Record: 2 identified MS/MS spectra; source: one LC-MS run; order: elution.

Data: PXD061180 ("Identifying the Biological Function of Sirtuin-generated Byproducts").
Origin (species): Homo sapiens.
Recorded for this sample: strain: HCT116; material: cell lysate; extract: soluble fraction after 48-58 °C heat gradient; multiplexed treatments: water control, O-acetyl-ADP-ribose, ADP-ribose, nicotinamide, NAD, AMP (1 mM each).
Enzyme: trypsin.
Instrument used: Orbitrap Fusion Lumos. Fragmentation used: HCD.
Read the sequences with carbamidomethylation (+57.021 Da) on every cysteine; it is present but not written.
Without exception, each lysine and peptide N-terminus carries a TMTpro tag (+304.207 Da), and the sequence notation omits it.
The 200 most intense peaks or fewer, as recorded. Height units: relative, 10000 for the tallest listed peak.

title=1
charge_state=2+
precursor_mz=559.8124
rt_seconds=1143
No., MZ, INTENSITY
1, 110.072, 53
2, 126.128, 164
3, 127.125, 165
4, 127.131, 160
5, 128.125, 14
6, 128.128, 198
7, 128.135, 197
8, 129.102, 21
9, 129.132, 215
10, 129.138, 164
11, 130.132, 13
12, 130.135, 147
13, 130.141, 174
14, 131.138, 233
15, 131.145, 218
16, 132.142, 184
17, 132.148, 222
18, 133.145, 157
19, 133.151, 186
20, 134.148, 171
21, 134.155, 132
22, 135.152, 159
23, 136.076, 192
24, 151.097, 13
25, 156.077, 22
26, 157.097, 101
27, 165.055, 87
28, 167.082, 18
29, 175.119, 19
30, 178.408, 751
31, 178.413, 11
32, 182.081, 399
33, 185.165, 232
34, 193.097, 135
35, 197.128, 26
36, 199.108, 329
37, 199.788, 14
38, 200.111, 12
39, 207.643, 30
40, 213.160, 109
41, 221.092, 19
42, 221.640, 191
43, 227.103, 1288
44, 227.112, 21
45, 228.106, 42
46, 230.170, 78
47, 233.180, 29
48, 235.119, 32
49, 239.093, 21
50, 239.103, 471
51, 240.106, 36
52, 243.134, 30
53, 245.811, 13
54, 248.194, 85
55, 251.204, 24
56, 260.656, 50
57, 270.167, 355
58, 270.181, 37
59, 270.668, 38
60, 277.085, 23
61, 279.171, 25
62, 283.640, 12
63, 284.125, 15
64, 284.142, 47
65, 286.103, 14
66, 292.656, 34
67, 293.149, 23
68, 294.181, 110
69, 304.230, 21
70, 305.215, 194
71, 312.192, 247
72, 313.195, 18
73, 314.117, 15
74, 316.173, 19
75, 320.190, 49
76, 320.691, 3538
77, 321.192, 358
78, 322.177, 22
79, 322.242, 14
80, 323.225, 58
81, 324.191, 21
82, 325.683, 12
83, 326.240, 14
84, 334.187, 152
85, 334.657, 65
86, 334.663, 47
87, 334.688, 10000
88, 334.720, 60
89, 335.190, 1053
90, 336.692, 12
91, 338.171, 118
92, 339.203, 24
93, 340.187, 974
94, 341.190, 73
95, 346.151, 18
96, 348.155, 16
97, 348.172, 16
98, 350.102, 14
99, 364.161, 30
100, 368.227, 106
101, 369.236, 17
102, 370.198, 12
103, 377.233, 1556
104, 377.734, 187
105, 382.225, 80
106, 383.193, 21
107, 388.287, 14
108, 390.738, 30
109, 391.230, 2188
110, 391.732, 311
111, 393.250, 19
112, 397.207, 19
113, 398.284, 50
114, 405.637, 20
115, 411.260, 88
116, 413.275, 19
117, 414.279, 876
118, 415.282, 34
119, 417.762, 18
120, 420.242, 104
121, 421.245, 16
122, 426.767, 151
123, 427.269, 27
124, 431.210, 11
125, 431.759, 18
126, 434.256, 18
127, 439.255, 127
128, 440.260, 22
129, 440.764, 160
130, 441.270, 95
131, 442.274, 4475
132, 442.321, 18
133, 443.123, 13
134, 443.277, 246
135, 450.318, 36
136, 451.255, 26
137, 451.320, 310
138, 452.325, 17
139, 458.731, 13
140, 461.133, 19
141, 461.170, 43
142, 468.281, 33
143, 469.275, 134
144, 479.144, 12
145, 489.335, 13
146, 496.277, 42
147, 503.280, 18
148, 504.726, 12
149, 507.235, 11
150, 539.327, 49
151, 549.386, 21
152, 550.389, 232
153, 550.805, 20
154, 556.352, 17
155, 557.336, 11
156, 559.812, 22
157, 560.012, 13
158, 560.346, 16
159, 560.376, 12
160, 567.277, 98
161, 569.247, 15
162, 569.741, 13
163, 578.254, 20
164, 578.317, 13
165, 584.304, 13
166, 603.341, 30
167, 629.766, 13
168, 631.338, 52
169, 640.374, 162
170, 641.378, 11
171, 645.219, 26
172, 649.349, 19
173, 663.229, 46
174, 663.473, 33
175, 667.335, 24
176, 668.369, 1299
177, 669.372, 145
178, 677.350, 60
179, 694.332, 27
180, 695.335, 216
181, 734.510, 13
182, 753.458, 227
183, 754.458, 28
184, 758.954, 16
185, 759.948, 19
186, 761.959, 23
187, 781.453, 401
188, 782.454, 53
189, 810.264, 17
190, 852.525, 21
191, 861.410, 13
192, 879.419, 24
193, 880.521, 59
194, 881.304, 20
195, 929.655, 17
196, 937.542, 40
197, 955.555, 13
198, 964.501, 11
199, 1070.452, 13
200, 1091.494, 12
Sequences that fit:
1. HPEIVGY: 0.98
Calculated monoisotopic mass: 1117.6092 Da; Precursor mass error: +0.9 ppm; Bonds covered: 6 of 6; Source protein: Dynamin-binding protein (DNMBP, Q6XZF7); Precursor neutral mass: 1117.610 Da; Specificity: one end was not made by the enzyme
Ions assigned: 110.072 is imm(H) | 126.128 is reporter ion | 127.125 is reporter ion | 127.131 is reporter ion | 128.125 is reporter ion | 128.128 is reporter ion | 128.135 is reporter ion | 129.132 is reporter ion | 129.138 is reporter ion | 130.132 is reporter ion | 130.135 is reporter ion | 130.141 is reporter ion | 131.138 is reporter ion | 131.145 is reporter ion | 132.142 is reporter ion | 132.148 is reporter ion | 133.145 is reporter ion | 133.151 is reporter ion | 134.148 is reporter ion | 134.155 is reporter ion | 135.152 is reporter ion | 136.076 is imm(Y) | 182.081 is y1 | 221.092 is y2-H2O | 239.103 is y2 | 240.106 is y2 iso1 | 270.181 is int IVG | 305.215 is cleaved tag | 322.177 is int PEI-H2O | 338.171 is y3 | 340.187 is int PEI | 341.190 is int PEI iso1 | 382.225 is b4-H2O 2+ | 391.230 is b4 2+ | 391.732 is b4 2+ iso1 | 414.279 is a1 | 415.282 is a1 iso1 | 431.759 is b5-H2O 2+ | 439.255 is int PEIV | 440.260 is int PEIV iso1 | 440.764 is b5 2+ | 441.270 is b5 2+ iso1 | 442.274 is b1 | 443.277 is b1 iso1 | 451.255 is y4 | 469.275 is b6 2+ | 496.277 is int PEIVG | 539.327 is b2 | 550.805 is p-H2O 2+ | 559.812 is p 2+ | 640.374 is a3 | 641.378 is a3 iso1 | 668.369 is b3 | 669.372 is b3 iso1 | 677.350 is y6 | 753.458 is a4 | 754.458 is a4 iso1 | 781.453 is b4 | 782.454 is b4 iso1 | 852.525 is a5 | 880.521 is b5 | 937.542 is b6

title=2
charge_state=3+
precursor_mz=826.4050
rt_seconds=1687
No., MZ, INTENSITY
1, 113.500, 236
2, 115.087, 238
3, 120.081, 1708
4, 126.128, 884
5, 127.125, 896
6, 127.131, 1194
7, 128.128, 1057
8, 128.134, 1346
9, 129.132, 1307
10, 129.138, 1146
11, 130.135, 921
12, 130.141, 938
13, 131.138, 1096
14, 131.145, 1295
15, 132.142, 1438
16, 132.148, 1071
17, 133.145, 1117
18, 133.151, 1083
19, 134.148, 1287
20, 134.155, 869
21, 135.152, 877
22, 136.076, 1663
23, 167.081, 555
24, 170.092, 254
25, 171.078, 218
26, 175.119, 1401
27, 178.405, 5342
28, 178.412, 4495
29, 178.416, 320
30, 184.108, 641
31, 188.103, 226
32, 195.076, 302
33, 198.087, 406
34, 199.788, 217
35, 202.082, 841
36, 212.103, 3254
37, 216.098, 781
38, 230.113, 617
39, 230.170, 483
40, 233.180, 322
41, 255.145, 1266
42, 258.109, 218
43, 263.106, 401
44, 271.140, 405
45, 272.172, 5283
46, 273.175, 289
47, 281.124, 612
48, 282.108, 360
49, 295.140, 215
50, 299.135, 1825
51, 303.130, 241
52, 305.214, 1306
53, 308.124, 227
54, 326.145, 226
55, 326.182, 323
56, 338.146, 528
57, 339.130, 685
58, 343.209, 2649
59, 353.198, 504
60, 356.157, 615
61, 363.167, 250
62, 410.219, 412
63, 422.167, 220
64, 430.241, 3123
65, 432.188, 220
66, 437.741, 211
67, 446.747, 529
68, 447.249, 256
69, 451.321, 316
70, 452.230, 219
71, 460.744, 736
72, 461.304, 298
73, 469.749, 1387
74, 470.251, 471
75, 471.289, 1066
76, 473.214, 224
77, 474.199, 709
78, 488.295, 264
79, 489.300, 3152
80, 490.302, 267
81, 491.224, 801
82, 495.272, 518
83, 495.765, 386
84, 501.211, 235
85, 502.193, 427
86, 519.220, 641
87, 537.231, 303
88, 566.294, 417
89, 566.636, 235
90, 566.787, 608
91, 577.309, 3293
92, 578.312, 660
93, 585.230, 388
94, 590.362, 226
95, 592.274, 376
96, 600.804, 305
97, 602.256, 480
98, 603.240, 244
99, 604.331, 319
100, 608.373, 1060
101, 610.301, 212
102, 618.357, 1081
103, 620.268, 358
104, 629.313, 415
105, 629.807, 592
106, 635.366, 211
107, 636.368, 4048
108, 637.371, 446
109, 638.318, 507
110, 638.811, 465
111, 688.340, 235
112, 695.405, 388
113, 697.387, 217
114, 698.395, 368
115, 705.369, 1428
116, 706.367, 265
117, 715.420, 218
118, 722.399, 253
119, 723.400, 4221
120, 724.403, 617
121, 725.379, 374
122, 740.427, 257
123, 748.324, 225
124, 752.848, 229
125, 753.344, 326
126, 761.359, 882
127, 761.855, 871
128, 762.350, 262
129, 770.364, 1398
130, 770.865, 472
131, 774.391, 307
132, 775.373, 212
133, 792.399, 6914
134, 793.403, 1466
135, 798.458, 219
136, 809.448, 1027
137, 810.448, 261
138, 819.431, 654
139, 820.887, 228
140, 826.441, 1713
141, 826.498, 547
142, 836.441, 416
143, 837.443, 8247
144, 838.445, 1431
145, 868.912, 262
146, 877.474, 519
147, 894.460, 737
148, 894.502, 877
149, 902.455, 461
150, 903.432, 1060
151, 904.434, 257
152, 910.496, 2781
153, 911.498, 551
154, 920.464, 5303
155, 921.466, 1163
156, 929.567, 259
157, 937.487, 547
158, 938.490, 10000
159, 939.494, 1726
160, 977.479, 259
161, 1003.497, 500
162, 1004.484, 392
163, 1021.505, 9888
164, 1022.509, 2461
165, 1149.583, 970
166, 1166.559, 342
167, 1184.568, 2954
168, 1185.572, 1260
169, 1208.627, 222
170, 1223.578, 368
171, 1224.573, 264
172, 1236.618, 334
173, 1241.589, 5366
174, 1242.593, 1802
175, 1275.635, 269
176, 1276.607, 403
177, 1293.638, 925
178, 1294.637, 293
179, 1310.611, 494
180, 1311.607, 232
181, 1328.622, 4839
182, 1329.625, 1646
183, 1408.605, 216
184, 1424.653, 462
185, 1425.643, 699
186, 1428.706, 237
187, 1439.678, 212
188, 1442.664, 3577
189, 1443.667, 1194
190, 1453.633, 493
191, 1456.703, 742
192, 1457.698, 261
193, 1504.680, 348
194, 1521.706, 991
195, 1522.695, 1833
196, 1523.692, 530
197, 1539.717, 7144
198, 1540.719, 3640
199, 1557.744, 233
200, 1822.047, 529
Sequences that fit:
1. PSFSNTPNSGYTQSQFSAPR: 0.99
Calculated monoisotopic mass: 2476.1944 Da; Precursor mass error: -0.5 ppm; Bonds covered: 18 of 19; Source protein: Caprin-1 (CAPRIN1, Q14444); Precursor neutral mass: 2476.193 Da
Ions assigned: 120.081 is imm(F) | 126.128 is reporter ion | 127.125 is reporter ion | 127.131 is reporter ion | 128.128 is reporter ion | 128.134 is reporter ion | 129.132 is reporter ion | 129.138 is reporter ion | 130.135 is reporter ion | 130.141 is reporter ion | 131.138 is reporter ion | 131.145 is reporter ion | 132.142 is reporter ion | 132.148 is reporter ion | 133.145 is reporter ion | 133.151 is reporter ion | 134.148 is reporter ion | 134.155 is reporter ion | 135.152 is reporter ion | 136.076 is imm(Y) | 175.119 is y1 | 184.108 is int PN-CO | 188.103 is int NT-CO | 198.087 is int NT-H2O | 202.082 is int SN | 212.103 is int PN | 216.098 is int NT | 230.113 is int TQ | 255.145 is y2-NH3 | 272.172 is y2 | 273.175 is y2 iso1 | 281.124 is int PNS-H2O | 299.135 is int PNS | 303.130 is int SNT | 305.214 is cleaved tag | 308.124 is int SGY | 326.182 is y3-NH3 | 343.209 is y3 | 356.157 is int PNSG | 363.167 is int SQF | 422.167 is int NSGY | 430.241 is y4 | 461.304 is a2 | 471.289 is b2-H2O | 489.300 is b2 | 490.302 is b2 iso1 | 491.224 is int QSQF | 519.220 is int PNSGY | 577.309 is y5 | 578.312 is y5 iso1 | 608.373 is a3 | 618.357 is b3-H2O | 620.268 is int PNSGYT | 636.368 is b3 | 637.371 is b3 iso1 | 688.340 is y6-NH3 | 695.405 is a4 | 705.369 is y6 | 706.367 is y6 iso1 | 723.400 is b4 | 724.403 is b4 iso1 | 761.359 is y14-H2O 2+ | 761.855 is y14-H2O 2+ iso1 | 762.350 is y14-H2O 2+ iso2 | 770.364 is y14 2+ | 770.865 is y14 2+ iso1 | 774.391 is y7-H2O | 775.373 is y7-NH3 | 792.399 is y7 | 793.403 is y7 iso1 | 809.448 is a5 | 810.448 is a5 iso1 | 819.431 is b5-H2O | 820.887 is y15 2+ | 837.443 is b5 | 838.445 is b5 iso1 | 902.455 is y8-H2O | 903.432 is y8-NH3 | 904.434 is y8-NH3 iso1 | 910.496 is a6 | 911.498 is a6 iso1 | 920.464 is y8 | 921.466 is y8 iso1 | 938.490 is b6 | 939.494 is b6 iso1 | 1003.497 is y9-H2O | 1004.484 is y9-NH3 | 1021.505 is y9 | 1022.509 is y9 iso1 | 1149.583 is b8 | 1166.559 is y10-H2O | 1184.568 is y10 | 1185.572 is y10 iso1 | 1208.627 is a9 | 1223.578 is y11-H2O | 1224.573 is y11-H2O iso1 | 1236.618 is b9 | 1241.589 is y11 | 1242.593 is y11 iso1 | 1275.635 is b10-H2O | 1276.607 is b10-NH3 | 1293.638 is b10 | 1294.637 is b10 iso1 | 1310.611 is y12-H2O | 1311.607 is y12-H2O iso1 | 1328.622 is y12 | 1329.625 is y12 iso1 | 1424.653 is y13-H2O | 1425.643 is y13-NH3 | 1428.706 is a11 | 1439.678 is b11-NH3 | 1442.664 is y13 | 1443.667 is y13 iso1 | 1456.703 is b11 | 1457.698 is b11 iso1 | 1521.706 is y14-H2O | 1522.695 is y14-NH3 | 1523.692 is y14-NH3 iso1 | 1539.717 is y14 | 1540.719 is y14 iso1 | 1557.744 is b12